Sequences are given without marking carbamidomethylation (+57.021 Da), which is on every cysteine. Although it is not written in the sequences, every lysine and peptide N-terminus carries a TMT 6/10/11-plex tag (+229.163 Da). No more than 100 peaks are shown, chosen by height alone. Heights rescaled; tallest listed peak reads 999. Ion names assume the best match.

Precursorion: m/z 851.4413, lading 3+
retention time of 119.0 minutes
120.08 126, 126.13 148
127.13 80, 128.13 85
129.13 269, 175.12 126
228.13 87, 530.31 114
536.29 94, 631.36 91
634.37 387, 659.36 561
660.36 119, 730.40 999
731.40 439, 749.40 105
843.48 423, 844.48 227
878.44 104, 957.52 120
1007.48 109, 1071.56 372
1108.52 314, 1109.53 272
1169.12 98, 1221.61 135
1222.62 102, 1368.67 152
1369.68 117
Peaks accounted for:
120.08 imm(F)
126.13 reporter
127.13 reporter
128.13 reporter
129.13 reporter
175.12 y1
228.13 LN internal
530.31 b3
631.36 a4
634.37 y5
659.36 b4
660.36 b4 M+1
730.40 b5
731.40 b5 M+1
749.40 y6
843.48 b6
844.48 b6 M+1
878.44 y7
957.52 b7
1007.48 y8
1071.56 b8
1108.52 y9
1109.53 y9 M+1
1221.61 y10
1222.62 y10 M+1
1368.67 y11
1369.68 y11 M+1
Match: SVNEALNNLFITEEDFQALR, probability 99%
PTMs: only the fixed ones
Precursor mass error: -3.9 ppm
Matched intensity: 97%
Cleavages seen: 14 of 19
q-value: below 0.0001
From protein: Clathrin heavy chain (cltcb, A0A8M2B3R2)
Species: Danio rerio
Measured neutral mass: 2551.302 Da
Residues whose order the peaks leave open: S1-N3, F16-L19

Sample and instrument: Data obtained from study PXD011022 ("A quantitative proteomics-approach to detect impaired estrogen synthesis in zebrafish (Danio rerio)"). The specimen is from Danio rerio. Conditions of this sample: material: testis; time: 21 days exposure. Proteins were proteolysed with trypsin. What were the spectra measured on? Q Exactive.